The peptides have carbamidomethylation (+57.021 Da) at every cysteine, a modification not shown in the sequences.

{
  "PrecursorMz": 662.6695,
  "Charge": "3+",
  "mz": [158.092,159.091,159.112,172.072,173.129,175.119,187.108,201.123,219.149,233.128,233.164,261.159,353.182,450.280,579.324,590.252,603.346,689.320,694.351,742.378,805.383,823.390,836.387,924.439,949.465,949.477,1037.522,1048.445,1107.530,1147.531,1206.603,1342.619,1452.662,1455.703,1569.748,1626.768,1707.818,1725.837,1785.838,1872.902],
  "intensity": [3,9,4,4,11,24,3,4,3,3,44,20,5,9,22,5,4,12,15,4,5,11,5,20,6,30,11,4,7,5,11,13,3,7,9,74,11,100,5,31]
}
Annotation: 175.119 = y(1)+ +R; 450.280 = y(3)+ +FK; 579.324 = y(4)+ +E; 694.351 = y(5)+ +D; 823.390 = y(6)+ +E; 924.439 = y(7)+ +T; 1037.522 = y(8)+ +I; 1342.619 = y(11)+ +PAD(na); 1455.703 = y(12)+ +L; 1569.748 = y(13)+ +N; 1626.768 = y(14)+ +G; 1725.837 = y(15)+ +V; 1872.902 = y(16)+ +F; 261.159 = b(2)+ +LF; 949.477 = b(9)+; 158.092 = y(1)-NH3+; 805.383 = y(6)-H2O+; 1707.818 = y(15)-H2O+; 233.164 = a(2)+; 172.072 = internal GN
Putative IDs:
1. LFVGNLPADITEDEFKR and a sodium ion in place of a proton (+21.982 Da), position not fixed by the fragments (0.90)
Taxon: Rattus norvegicus
Observed mass: 1984.987 Da

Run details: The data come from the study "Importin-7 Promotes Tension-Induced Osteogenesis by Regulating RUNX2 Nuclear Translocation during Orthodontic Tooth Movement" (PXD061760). The biological source of the sample is Rattus norvegicus. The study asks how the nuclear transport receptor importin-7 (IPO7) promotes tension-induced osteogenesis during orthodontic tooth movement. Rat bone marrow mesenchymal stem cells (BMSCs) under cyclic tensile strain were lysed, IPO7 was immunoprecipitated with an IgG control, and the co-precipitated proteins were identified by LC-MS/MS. The protease used was trypsin. The experiment used Q Exactive as its mass spectrometer. The software merged each recognised isotope cluster into one peak at charge 1.